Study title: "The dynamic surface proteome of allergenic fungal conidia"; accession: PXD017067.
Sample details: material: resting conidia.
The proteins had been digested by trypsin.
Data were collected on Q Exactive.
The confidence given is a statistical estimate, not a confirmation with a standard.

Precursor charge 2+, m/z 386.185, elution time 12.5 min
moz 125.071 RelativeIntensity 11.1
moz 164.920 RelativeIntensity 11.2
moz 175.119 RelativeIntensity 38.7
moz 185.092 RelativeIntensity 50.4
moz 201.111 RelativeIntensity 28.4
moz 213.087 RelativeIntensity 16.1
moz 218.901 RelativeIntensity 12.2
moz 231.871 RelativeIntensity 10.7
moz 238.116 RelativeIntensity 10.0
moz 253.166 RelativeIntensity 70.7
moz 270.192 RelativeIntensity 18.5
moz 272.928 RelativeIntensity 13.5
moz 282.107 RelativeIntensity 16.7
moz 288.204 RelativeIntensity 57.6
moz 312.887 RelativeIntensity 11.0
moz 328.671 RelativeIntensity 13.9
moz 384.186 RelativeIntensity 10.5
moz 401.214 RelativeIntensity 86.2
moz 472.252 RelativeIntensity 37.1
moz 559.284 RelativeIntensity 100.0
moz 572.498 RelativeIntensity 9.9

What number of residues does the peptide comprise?
Number of residues: 7.

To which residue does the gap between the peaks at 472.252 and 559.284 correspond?
Measured gap 87.032 versus residue mass 87.032: a match to serine (S).

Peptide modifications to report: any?
The answer is no.

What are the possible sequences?
#1 DPSAPER | 99%

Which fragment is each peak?
| m/z | ion |
|---|---|
| 175.119 | y1 |
| 185.092 | a2 |
| 213.087 | b2 |
| 282.107 | b3-H2O |
| 328.671 | y6++ |
| 384.186 | y3-NH3 |
| 401.214 | y3 |
| 472.252 | y4 |
| 559.284 | y5 |